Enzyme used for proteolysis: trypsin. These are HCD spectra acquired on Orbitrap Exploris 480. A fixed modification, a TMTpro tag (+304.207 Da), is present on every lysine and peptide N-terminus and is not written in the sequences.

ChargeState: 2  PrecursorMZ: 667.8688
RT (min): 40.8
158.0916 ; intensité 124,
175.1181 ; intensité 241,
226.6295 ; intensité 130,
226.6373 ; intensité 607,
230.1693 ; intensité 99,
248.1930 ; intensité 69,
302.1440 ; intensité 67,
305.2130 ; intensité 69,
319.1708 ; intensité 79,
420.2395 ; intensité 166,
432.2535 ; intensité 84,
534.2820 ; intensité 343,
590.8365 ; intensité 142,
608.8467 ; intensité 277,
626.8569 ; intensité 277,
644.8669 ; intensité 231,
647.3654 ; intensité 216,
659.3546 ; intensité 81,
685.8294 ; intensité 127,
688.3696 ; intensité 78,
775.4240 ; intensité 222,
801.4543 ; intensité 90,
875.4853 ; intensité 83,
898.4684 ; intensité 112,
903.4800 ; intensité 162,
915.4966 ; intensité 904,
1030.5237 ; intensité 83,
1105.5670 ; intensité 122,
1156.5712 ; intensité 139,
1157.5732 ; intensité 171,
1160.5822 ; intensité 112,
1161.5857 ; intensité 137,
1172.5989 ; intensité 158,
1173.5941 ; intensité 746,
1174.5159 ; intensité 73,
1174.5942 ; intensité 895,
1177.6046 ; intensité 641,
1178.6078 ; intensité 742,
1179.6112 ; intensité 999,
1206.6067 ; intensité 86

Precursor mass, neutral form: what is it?
1333.723 Da; that is (m/z − 1.00728) times 2.

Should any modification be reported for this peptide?
Nope.

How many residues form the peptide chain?
Residue count: 9.

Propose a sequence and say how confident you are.
DNLQQISGR
P(correct): 99%

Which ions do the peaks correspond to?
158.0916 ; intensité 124 y1-NH3,
175.1181 ; intensité 241 y1,
226.6295 ; intensité 130 unknown,
226.6373 ; intensité 607 unknown,
230.1693 ; intensité 99 unknown,
248.1930 ; intensité 69 unknown,
302.1440 ; intensité 67 y3-NH3,
305.2130 ; intensité 69 tag ion,
319.1708 ; intensité 79 y3,
420.2395 ; intensité 166 b1,
432.2535 ; intensité 84 y4,
534.2820 ; intensité 343 b2,
590.8365 ; intensité 142 unknown,
608.8467 ; intensité 277 unknown,
626.8569 ; intensité 277 unknown,
644.8669 ; intensité 231 unknown,
647.3654 ; intensité 216 b3,
659.3546 ; intensité 81 precursor-NH3²⁺,
685.8294 ; intensité 127 unknown,
688.3696 ; intensité 78 y6,
775.4240 ; intensité 222 b4,
801.4543 ; intensité 90 y7,
875.4853 ; intensité 83 a5,
898.4684 ; intensité 112 y8-NH3,
903.4800 ; intensité 162 b5,
915.4966 ; intensité 904 y8,
1030.5237 ; intensité 83 unknown,
1105.5670 ; intensité 122 unknown,
1156.5712 ; intensité 139 unknown,
1157.5732 ; intensité 171 unknown,
1160.5822 ; intensité 112 unknown,
1161.5857 ; intensité 137 unknown,
1172.5989 ; intensité 158 unknown,
1173.5941 ; intensité 746 unknown,
1174.5159 ; intensité 73 unknown,
1174.5942 ; intensité 895 unknown,
1177.6046 ; intensité 641 unknown,
1178.6078 ; intensité 742 unknown,
1179.6112 ; intensité 999 unknown,
1206.6067 ; intensité 86 unknown

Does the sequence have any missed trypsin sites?
It has none.

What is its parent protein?
Dystrophin (Dmd, P11531), residues 2045 to 2053.

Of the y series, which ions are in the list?
y1, y3, y4, y6, y7 and y8.